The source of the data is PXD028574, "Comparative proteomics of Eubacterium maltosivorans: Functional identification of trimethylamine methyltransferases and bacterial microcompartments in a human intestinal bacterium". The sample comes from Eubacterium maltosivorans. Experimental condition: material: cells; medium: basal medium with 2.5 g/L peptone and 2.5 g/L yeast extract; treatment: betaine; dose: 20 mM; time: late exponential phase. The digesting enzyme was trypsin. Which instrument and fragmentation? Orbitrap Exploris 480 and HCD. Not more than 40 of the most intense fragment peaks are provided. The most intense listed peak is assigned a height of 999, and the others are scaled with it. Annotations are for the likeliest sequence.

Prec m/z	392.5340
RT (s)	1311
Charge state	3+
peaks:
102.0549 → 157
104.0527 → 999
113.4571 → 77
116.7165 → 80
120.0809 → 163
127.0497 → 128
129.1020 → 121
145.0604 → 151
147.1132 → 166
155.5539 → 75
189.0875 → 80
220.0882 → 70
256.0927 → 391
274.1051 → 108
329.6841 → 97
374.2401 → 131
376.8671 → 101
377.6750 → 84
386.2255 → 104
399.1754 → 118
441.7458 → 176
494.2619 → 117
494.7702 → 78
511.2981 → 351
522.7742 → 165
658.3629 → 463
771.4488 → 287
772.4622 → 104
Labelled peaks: 147.1132 -> y1 +K, 374.2401 -> y3 +NL, 511.2981 -> y4 +H, 658.3629 -> y5 +F, 329.6841 -> y5^2, 771.4488 -> y6 +I, 386.2255 -> y6^2, 494.2619 -> y8^2 +SE, 522.7742 -> y9^2 +G, 129.1020 -> y1-H2O, 441.7458 -> y7-H2O^2, 127.0497 -> int GS-H2O, 145.0604 -> int GS, 399.1754 -> int FHN, 102.0549 -> Imm-E, 104.0527 -> Imm-M, 120.0809 -> Imm-F
Likeliest peptide: MGSEIFHNLK
Confidence: 99%
Runners-up: none
Mods: none | Elemental formula: C52H82N14O15S | Calculated mass: 1174.5805 Da | Mass error: -0.3 ppm | Matched intensity: 76% | Backbone bonds with an ion: 7 of 9 | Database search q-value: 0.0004 | Taxon: Eubacterium maltosivorans | Measured neutral mass: 1174.580 Da | Stretches of unproven order: S3-E4, N8-L9